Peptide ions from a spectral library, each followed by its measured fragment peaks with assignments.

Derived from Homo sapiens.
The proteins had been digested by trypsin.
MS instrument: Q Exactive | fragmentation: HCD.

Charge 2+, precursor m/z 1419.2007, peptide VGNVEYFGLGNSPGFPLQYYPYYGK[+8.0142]
(101.072,486) [Q immonium] (120.081,1075) [F immonium] (136.076,1200) [Y immonium] (137.117,409) [y1-18]
(138.055,364) (155.081,401) [int. PG] (155.127,468) [y1] (168.066,325)
(169.133,435) (183.149,585) [int. PL-28] (204.086,352) (211.145,693) [int. PL]
(212.149,1469) [y2] (215.141,363) (226.119,825) (228.134,411) [int. GLG]
(229.120,359) [int. VE] (233.129,801) [int. YP-28] (261.123,1613) [int. YP] (271.140,2603) [b3]
(283.143,334) (325.185,345) (339.204,1580) [int. PLQ] (342.213,962) [a4]
(370.210,415) [b4] (375.169,355) (375.212,2493) [y3] (383.158,509)
(400.184,614) [int. GNVE] (424.187,984) [int. YYP] (454.229,350) (482.220,559) [b5-17]
(488.250,341) (499.250,790) [b5] (502.266,850) [int. PLQY] (538.281,575) [y4]
(539.253,352) [int. VEYF] (546.217,500) (555.263,326) (559.258,362)
(567.314,402) (576.272,494) (598.309,325) (617.302,1027)
(634.319,495) [a6] (635.227,488) (635.329,10000) [y5] (640.346,687) [int. PGFPLQ]
(645.292,806) [b6-17] (662.317,650) [b6] (665.325,957) (693.296,410)
(710.316,450) (712.354,355) (730.345,474) (764.357,558)
(780.383,398) (781.375,469) [y6-17] (792.353,895) [b7-17] (798.393,2927) [y6]
(803.404,593) (809.387,381) [b7] (821.384,358) (848.374,477)
(849.379,677) [b8-17] (863.400,347) (880.411,466) (890.433,417)
(938.460,464) (961.462,1655) [y7] (964.448,373) (966.467,1020)
(979.481,784) [b9] (1036.504,421) [b10] (1053.499,339) (1061.507,560)
(1072.495,443) [y8-17] (1088.496,470) (1089.514,1237) [y8] (1090.497,527)
(1202.563,364) (1209.599,475) [a12] (1220.576,423) [b12-17] (1224.557,575)
(1237.591,539) [b12] (1262.683,489) (1279.558,376) (1299.661,3748) [y10]
(1300.645,2043) (1301.665,368) (1395.656,532) (1446.695,894) [y11]
(1600.793,2651) [y13] (1687.811,676) [y14] (1831.972,475) (1858.852,796)
(1859.871,1173) [b18-17] (2028.960,586) [y18] (2029.927,519) (2177.014,674)
Conf.: good

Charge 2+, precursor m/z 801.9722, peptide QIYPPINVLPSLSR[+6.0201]
(101.072,1049) [a1] (104.053,685) (110.072,687) (120.081,1617)
(121.026,303) (129.103,422) (136.076,3157) [Y immonium] (155.082,502)
(155.127,414) (159.091,492) (167.019,626) (169.133,836)
(173.129,429) [int. SL-28] (175.120,531) (181.140,1078) [y1] (196.145,865)
(197.129,1204) (200.142,423) (201.123,602) [int. SL] (211.144,538) [int. PI]
(213.160,485) [int. VL] (214.155,4109) [a2] (224.139,1007) [b2-18] (233.130,624) [int. YP-28]
(233.165,588) (242.150,2917) [b2] (252.180,2100) (261.124,622) [int. YP]
(261.160,741) (262.087,966) (294.181,556) (332.163,876)
(363.132,665) (387.202,1055) [b3-18] (405.213,927) [b3] (507.625,408)
(538.252,443) (551.340,737) [y10^2+] (565.337,1614) [y5] (599.866,10000) [y11^2+]
(655.364,441) (678.421,1047) [y6] (703.681,450) (736.355,481)
(777.482,620) [y7] (780.428,865) (792.963,579) [parent-18^2+] (793.374,704)
(859.457,611) (891.528,781) [y8] (903.474,433) (908.489,641) [b8-17]
(911.894,537) (933.545,724) (995.257,482) (1071.560,700)
(1101.672,2474) [y10] (1102.689,1686) (1198.725,5146) [y11] (1342.970,485)
(1361.772,848) [y12] (1362.770,1152) [y12 13C]
Conf.: firm

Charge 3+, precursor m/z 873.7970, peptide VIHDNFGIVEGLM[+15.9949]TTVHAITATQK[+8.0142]
(101.071,1093) [Q immonium] (102.055,516) [E immonium] (110.072,10000) [H immonium] (120.081,803) [F immonium]
(137.104,1754) (137.116,3213) [y1-18] (138.066,410) (143.118,557) [int. GI-28]
(155.127,3118) [y1] (166.062,429) (171.113,528) [int. GI] (181.109,519) [int. HA-28]
(185.092,396) (185.165,2401) [a2] (209.103,786) [int. HA] (213.160,549) [b2]
(229.118,674) [int. VE] (230.078,537) [int. DN] (230.114,723) [int. TQ] (234.124,374) [int. NF-28]
(247.165,376) (248.149,693) (249.091,372) [int. M[+15.9949]T] (251.151,781) [int. IH]
(253.093,4253) [int. HD] (262.119,475) [int. NF] (265.176,1242) [y2-18] (266.159,2107) [y2-17]
(279.145,531) (283.185,1415) [y2] (286.139,966) [int. VEG] (319.140,626) [int. NFG]
(322.188,383) [int. HAI] (332.208,839) [b3-18] (349.124,556) (350.219,4783) [b3]
(366.178,479) [int. IHD] (367.136,1055) [int. HDN] (384.233,2020) [y3] (434.167,894) [int. DNFG]
(437.262,384) [y4-18] (439.254,2322) [y8^2+] (455.271,1203) [y4] (465.246,1913) [b4]
(486.208,463) (488.787,392) [y9^2+] (514.203,777) [int. HDNF] (530.227,364)
(539.309,430) [y10^2+] (547.249,426) (556.319,2649) [y5] (571.224,473)
(579.288,1307) [b5] (589.835,501) [y11^2+] (591.301,509) [b11^2+] (663.353,640) [y12^2+]
(669.402,1750) [y6] (669.896,422) (684.310,1295) (698.363,592) [a6]
(716.408,459) [y14-64^2+] (726.357,1461) [b6] (740.440,2476) [y7] (748.408,769) [y14^2+]
(766.349,389) [b7-17] (776.072,404) (781.747,1273) (783.378,2397) [b7]
(797.075,516) (797.405,1019) (803.078,2412) [y22^3+] (804.070,901)
(812.927,629) [y15^2+] (852.464,532) [parent-64^3+] (859.487,386) [y8-18] (862.461,894) [y16^2+]
(868.121,417) [parent-17^3+] (868.462,1119) [a8] (877.499,3711) [y8] (879.460,387)
(896.464,2686) [b8] (912.424,461) (940.477,447) [b17^2+] (947.513,596) [y18^2+]
(969.442,495) (975.996,369) [b18^2+] (976.572,1167) [y9] (976.987,382)
(995.531,1143) [b9] (1077.612,1050) [y10] (1078.597,802) (1082.523,383)
(1124.575,695) [b10] (1135.583,383) [y21^2+] (1178.661,1188) [y11] (1181.596,1068) [b11]
(1261.699,652) [y12-64] (1294.681,470) [b12] (1325.695,549) [y12] (1495.803,365) [y14]
Conf.: firm